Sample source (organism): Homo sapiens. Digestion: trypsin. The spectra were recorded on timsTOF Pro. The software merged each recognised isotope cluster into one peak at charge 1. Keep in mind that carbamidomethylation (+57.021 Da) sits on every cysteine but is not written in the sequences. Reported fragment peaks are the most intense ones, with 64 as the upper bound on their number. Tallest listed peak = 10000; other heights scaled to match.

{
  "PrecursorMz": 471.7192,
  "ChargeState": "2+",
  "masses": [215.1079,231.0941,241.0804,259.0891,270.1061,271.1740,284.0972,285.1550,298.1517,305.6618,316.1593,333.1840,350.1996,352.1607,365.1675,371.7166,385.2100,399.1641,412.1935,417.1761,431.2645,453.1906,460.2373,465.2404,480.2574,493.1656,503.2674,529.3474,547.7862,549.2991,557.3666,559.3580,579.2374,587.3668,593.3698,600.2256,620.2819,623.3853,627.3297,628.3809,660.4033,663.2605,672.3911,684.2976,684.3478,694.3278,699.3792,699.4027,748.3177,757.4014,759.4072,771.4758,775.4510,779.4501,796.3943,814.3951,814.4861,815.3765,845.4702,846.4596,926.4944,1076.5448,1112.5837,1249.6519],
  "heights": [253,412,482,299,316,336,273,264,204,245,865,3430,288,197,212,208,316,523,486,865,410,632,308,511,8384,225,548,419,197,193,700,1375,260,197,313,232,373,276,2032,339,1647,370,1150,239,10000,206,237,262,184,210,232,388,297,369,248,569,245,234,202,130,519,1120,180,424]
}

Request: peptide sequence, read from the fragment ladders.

Taking the precursor at m/z 471.7192 with its charge of 2+, we get a neutral mass of 941.424 Da.

y-ion ladder, read starting at the C-terminus, from H2O plus a proton (19.018):
y(n) 333.1840: +314.1662 = a gap that may be K + W (this step gives no order)
y(n) 480.2574: +147.0734 = F
y(n) 627.3297: +147.0723 = F
y(n) 684.3478: +57.0181 = G
Between the last y ion and the whole peptide (MH+): 258.08 = maybe E + E

Result: {258.08}GFF{314.1662}, incomplete where a mass is shown.

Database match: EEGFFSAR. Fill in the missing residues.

Gap 258.08 -> EE (258.085)
Gap 314.1662 -> SAR (314.170)
Its calculated mass is 941.424 Da, and the precursor gives 941.424.

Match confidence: 95%
Explained peaks:
684.3478 y6
480.2574 y4
333.1840 y3
627.3297 y5
316.1593 y3-NH3
241.0804 b2-H2O
231.0941 a2
259.0891 b2